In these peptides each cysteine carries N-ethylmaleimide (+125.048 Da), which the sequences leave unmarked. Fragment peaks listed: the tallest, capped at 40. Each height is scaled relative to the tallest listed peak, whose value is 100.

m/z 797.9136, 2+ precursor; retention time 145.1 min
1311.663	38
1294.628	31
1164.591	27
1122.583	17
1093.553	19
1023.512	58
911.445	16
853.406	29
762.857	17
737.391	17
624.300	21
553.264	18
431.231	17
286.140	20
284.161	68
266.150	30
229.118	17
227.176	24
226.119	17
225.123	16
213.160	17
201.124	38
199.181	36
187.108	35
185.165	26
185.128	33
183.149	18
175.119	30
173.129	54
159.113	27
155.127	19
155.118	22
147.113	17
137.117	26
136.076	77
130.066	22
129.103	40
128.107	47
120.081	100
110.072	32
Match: [+42.0106]-LQFAENLLATSAM[+15.9949]K, 85%
Formula: C70H115N17O23S
Intensity explained: 40%
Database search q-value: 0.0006
Species: Drosophila melanogaster
Neutral mass: 1593.813 Da
Ion assignments:
1311.663	38 (y12)
1294.628	31 (y12-NH3)
1164.591	27 (y11)
1122.583	17 (?)
1093.553	19 (y10)
1023.512	58 (?)
911.445	16 (?)
853.406	29 (?)
762.857	17 (?)
737.391	17 (y7)
624.300	21 (y6)
553.264	18 (y5)
431.231	17 (b3)
286.140	20 (?)
284.161	68 (b2)
266.150	30 (b2-H2O)
229.118	17 (?)
227.176	24 (?)
226.119	17 (?)
225.123	16 (?)
213.160	17 (?)
201.124	38 (?)
199.181	36 (?)
187.108	35 (?)
185.165	26 (?)
185.128	33 (?)
183.149	18 (?)
175.119	30 (?)
173.129	54 (?)
159.113	27 (?)
155.127	19 (?)
155.118	22 (?)
147.113	17 (y1)
137.117	26 (?)
136.076	77 (?)
130.066	22 (?)
129.103	40 (y1-H2O)
128.107	47 (a1)
120.081	100 (imm F)
110.072	32 (?)

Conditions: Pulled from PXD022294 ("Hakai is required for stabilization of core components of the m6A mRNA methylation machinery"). The sample material stems from Drosophila melanogaster. Sample conditions: strain: S2R+; material: cells; silac mix: Hakai knockdown (heavy) vs lacZ control knockdown (light), forward. Digest: trypsin. For these measurements the instrument was Q Exactive Plus and fragmentation was done by HCD.